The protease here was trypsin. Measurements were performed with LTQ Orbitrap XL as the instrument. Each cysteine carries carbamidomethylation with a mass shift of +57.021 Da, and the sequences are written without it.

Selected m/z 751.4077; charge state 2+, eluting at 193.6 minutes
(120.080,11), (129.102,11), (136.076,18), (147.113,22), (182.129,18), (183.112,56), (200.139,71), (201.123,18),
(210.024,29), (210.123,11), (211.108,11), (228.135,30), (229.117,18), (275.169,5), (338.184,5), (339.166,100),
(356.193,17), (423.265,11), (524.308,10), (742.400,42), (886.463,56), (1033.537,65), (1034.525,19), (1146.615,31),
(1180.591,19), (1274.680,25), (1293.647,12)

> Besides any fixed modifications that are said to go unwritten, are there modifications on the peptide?
None to report.

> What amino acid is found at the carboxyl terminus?
K, lysine.

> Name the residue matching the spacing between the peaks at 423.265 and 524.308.
The residue matching the gap of 101.043 is threonine (T), residue mass 101.048.

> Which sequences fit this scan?
QVQLFSQFTYIK, 0.99

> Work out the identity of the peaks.
imm F: 120.080
y1-H2O+: 129.102
imm Y: 136.076
y1+: 147.113
a2+: 200.139
b2-H2O+: 210.123
b2-NH3+: 211.108
b2+: 228.135
b3-H2O+: 338.184
b3-NH3+: 339.166
b3+: 356.193
y3+: 423.265
y4+: 524.308
precursor-H2O++: 742.400
y7+: 886.463
y8+: 1033.537
y9+: 1146.615
y10+: 1274.680

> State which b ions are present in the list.
b2 and b3.